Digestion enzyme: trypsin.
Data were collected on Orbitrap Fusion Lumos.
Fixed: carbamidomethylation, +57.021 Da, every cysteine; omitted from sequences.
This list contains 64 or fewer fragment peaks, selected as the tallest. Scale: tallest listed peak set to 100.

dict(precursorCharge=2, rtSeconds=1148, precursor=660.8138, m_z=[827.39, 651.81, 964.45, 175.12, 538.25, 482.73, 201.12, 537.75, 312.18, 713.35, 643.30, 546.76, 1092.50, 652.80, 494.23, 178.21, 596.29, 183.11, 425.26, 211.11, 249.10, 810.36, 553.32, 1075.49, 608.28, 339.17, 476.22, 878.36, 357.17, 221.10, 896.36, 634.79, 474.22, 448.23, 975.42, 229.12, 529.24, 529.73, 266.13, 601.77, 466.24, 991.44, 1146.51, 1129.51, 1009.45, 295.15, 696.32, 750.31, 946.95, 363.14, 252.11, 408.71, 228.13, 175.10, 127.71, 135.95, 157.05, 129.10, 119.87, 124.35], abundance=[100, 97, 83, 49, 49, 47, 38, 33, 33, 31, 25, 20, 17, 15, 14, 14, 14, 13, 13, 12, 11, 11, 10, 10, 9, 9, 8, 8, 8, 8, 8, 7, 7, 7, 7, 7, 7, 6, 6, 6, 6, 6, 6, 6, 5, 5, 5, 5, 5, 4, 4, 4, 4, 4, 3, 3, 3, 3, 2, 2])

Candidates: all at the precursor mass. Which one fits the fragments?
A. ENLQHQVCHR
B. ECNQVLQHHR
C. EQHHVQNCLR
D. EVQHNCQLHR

D fits best.

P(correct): 99%
Marked peaks:
y1 175.12
a2 201.12
b2-H2O 211.11
int(VQ) 228.13
b2 229.12
int(HN) 252.11
int(QH) 266.13
y2-NH3 295.15
y2 312.18
b3-H2O 339.17
b3 357.17
y3 425.26
a4 466.24
y7-NH3²⁺ 474.22
b4-H2O 476.22
y7²⁺ 482.73
b4 494.23
y8-NH3²⁺ 538.25
y8²⁺ 546.76
y4 553.32
y9²⁺ 596.29
b5 608.28
p-H2O²⁺ 651.81
y5-NH3 696.32
y5 713.35
y6-NH3 810.36
y6 827.39
b7-H2O 878.36
b7 896.36
y7 964.45
b8-H2O 991.44
b8 1009.45
y8 1092.50
b9 1146.51